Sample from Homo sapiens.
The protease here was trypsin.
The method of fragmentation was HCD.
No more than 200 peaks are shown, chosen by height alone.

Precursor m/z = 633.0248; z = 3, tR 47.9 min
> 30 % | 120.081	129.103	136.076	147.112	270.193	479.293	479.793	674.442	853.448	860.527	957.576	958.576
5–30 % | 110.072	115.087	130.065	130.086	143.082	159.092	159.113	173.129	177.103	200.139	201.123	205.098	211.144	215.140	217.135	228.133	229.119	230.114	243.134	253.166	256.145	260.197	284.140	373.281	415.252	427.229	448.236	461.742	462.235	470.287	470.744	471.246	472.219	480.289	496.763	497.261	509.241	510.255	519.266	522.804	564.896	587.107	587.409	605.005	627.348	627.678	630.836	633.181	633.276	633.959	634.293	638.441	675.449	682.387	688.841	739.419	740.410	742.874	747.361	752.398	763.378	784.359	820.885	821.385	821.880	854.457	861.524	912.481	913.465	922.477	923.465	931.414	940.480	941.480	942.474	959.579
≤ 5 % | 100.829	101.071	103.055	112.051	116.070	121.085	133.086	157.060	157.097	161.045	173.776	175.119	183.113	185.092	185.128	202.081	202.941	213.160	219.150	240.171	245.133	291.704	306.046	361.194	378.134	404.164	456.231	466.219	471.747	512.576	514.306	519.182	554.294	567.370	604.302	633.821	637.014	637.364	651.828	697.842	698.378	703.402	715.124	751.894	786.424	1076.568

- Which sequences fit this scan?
  IRPLSDGNSPWSTILIK
Match confidence: almost certain, 99%

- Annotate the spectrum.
  129.103 [y1-H2O]; 130.086 [y1-NH3]; 147.112 [y1]; 157.097 [internal SP-CO]; 159.092 [imm W]; 173.129 [internal LS-CO]; 175.119 [b3-H2O^2]; 183.113 [internal LS-H2O]; 185.092 [internal SP]; 201.123 [internal LS]; 202.081 [internal NS]; 211.144 [internal PL]; 215.140 [internal TI]; 253.166 [b2-NH3]; 256.145 [internal PW-CO]; 260.197 [y2]; 270.193 [b2]; 284.140 [internal PW]; 373.281 [y3]; 415.252 [internal STIL]; 427.229 [b8^2]; 461.742 [b9-H2O^2]; 462.235 [b9-NH3^2]; 470.287 [y8-H2O^2]; 470.744 [b9^2]; 471.246 [b9^2 iso1]; 471.747 [b9^2 iso2]; 472.219 [internal PWST]; 479.293 [y8^2]; 479.793 [y8^2 iso1]; 519.266 [b10^2]; 522.804 [y9^2]; 567.370 [b5]; 587.409 [y5]; 627.348 [precursor-NH3^3]; 627.678 [precursor-NH3^3 iso1]; 674.442 [y6]; 675.449 [y6 iso1]; 682.387 [b6]; 697.842 [b13-NH3^2]; 739.419 [b7]; 853.448 [b8]; 854.457 [b8 iso1]; 860.527 [y7]; 861.524 [y7 iso1]; 922.477 [b9-H2O]; 923.465 [b9-NH3]; 940.480 [b9]; 941.480 [b9 iso1]; 957.576 [y8]; 958.576 [y8 iso1]; 959.579 [y8 iso2]

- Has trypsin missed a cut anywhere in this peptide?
  None present.

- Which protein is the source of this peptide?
  Mitogen-activated protein kinase kinase kinase 21 (MAP3K21, Q5TCX8), residues 610 to 626.